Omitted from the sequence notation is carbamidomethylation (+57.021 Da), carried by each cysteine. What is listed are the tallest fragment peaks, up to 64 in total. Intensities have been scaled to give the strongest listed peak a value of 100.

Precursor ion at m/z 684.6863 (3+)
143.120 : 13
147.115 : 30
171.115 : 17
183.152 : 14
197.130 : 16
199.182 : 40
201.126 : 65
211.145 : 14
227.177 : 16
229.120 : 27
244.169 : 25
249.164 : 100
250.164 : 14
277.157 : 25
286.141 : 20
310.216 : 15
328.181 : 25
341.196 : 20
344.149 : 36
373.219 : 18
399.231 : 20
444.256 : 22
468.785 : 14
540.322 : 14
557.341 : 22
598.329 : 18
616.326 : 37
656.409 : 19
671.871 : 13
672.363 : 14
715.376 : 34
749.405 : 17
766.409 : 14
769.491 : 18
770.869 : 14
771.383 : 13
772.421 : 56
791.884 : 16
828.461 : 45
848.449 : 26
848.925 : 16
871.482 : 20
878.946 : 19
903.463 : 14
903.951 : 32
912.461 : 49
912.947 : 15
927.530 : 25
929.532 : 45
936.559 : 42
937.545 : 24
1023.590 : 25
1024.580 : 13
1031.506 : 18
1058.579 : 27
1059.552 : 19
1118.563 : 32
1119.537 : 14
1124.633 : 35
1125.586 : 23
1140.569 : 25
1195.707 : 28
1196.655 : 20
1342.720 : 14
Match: IGIDLGTTYSCVGVFQHGK (confidence 99%)
Modified residues: only the fixed ones; Explained intensity: 20%; Bonds covered: 11 of 18; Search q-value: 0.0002; Observed mass: 2051.037 Da; Cleavage: one end was not made by the enzyme; Order not fixed by the main ion series: I1-G2, I3-D4, G6-Y9, F15-Q16, H17-G18
Marked peaks: a2 at 143.120; y1 at 147.115; b2 at 171.115; y3 at 341.196; b4 at 399.231; y5 at 616.326; y6 at 715.376; y14++ at 770.869; y7 at 772.421; y8 at 871.482; y9 at 1031.506; y10 at 1118.563

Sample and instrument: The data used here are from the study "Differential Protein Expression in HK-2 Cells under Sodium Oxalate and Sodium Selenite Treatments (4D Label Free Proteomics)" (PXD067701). Derived from Homo sapiens. Sample details: strain: HK-2; material: cells; treatment: sodium oxalate. Proteolysis was carried out with trypsin. For these measurements the instrument was Q Exactive and fragmentation was done by HCD.